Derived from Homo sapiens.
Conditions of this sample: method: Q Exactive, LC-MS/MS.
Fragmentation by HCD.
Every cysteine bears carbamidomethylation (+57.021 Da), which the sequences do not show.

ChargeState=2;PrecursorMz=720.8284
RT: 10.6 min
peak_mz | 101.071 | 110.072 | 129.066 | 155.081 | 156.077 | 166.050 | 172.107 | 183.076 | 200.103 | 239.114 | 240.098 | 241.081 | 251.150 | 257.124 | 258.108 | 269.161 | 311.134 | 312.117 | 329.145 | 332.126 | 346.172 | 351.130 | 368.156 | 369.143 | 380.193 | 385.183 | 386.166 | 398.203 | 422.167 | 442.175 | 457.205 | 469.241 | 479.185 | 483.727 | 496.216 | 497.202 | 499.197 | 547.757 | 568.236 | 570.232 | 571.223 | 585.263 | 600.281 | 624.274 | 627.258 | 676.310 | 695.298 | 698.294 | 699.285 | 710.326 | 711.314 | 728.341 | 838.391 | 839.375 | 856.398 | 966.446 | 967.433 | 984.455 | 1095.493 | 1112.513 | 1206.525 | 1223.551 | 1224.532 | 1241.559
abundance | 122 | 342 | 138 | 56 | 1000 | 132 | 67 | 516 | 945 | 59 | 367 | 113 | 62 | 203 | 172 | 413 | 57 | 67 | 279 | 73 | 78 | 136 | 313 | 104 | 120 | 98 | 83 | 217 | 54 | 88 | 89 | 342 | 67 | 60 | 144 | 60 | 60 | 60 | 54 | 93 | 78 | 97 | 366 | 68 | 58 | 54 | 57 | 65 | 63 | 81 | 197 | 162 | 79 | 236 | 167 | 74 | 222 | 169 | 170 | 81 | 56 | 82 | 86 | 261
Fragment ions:
- y1, 156.077
- y2, 269.161
- y3, 398.203
- y4, 469.241
- y5, 600.281
- y6, 728.341
- y7, 856.398
- y8, 984.455
- y9, 1112.513
- y10, 1241.559
- b2, 200.103
- b3, 329.145
- b4, 457.205
- b5, 585.263
- y2-H2O, 251.150
- y3-H2O, 380.193
- y6-H2O, 710.326
- y6-NH3, 711.314
- y7-H2O, 838.391
- y7-NH3, 839.375
- y8-H2O, 966.446
- y8-NH3, 967.433
- y8-H2O++, 483.727
- y9-NH3, 1095.493
- y9-H2O++, 547.757
- y10-H2O, 1223.551
- y10-NH3, 1224.532
- y11-H2O++, 676.310
- b2-NH3, 183.076
- b3-H2O, 311.134
- b3-NH3, 312.117
- b5-NH3, 568.236
- a2, 172.107
- internal QE-H2O, 240.098
- internal QQ, 257.124
- internal QE, 258.108
- internal MAE, 332.126
- internal QEQ-H2O, 368.156
- internal QQQ, 385.183
- internal QEQ, 386.166
- imm(Q), 101.071
- imm(H), 110.072
First choice: AQEQQQQMAELH
Match probability: 99%
Also possible: none close
Formula: C58H93N19O22S | Mass error: -2.8 ppm | Explained intensity: 83% | Backbone bonds with an ion: 10 of 11 | Protein match: Ribosome-binding protein 1 (RRBP1, Q9P2E9) | Protein positions: 908-919